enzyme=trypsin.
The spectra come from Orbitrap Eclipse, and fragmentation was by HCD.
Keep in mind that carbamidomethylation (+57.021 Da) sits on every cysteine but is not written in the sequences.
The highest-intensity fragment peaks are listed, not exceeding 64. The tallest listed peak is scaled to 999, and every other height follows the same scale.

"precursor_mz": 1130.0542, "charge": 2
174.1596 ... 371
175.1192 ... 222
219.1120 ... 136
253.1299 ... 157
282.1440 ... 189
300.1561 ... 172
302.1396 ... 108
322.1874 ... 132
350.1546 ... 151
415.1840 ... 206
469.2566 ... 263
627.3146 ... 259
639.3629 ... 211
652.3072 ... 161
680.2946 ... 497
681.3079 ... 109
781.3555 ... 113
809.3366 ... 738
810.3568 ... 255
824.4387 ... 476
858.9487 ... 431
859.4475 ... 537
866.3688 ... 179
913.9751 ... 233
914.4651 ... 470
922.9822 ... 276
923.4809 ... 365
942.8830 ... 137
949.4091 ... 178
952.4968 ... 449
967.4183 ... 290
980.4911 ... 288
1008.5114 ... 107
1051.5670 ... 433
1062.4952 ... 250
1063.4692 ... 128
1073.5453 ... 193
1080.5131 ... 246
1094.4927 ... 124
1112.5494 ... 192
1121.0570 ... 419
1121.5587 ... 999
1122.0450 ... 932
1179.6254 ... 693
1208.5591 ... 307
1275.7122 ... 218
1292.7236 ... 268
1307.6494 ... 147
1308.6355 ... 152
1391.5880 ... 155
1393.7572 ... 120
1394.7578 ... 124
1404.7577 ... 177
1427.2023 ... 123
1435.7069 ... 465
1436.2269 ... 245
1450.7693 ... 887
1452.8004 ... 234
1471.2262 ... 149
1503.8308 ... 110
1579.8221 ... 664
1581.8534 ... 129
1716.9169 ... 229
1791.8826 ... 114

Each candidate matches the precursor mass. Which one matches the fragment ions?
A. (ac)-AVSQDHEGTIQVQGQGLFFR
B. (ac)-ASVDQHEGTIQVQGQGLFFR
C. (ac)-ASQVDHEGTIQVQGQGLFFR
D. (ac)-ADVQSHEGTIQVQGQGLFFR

Best fit: B
Tally of matched b and y ions: 23 for A, 25 for B, 21 for C and 21 for D.

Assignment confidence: secure, 99%
Fragment assignments:
175.1192 → y1
282.1440 → b3-H2O
300.1561 → b3
322.1874 → y2
415.1840 → b4
469.2566 → y3
639.3629 → y5
652.3072 → a6
680.2946 → b6
809.3366 → b7
824.4387 → y7
858.9487 → y15^2+
859.4475 → y15^2+ M+1
866.3688 → b8
913.9751 → y16-H2O^2+
914.4651 → y16-NH3^2+
922.9822 → y16^2+
923.4809 → y16^2+ M+1
949.4091 → b9-H2O
952.4968 → y8
967.4183 → b9
980.4911 → y17^2+
1051.5670 → y9
1062.4952 → b10-H2O
1063.4692 → b10-NH3
1073.5453 → y19^2+
1080.5131 → b10
1121.0570 → parent-H2O^2+
1121.5587 → parent-NH3^2+
1179.6254 → y10
1208.5591 → b11
1292.7236 → y11
1393.7572 → y12
1394.7578 → y12 M+1
1435.7069 → b13
1450.7693 → y13
1579.8221 → y14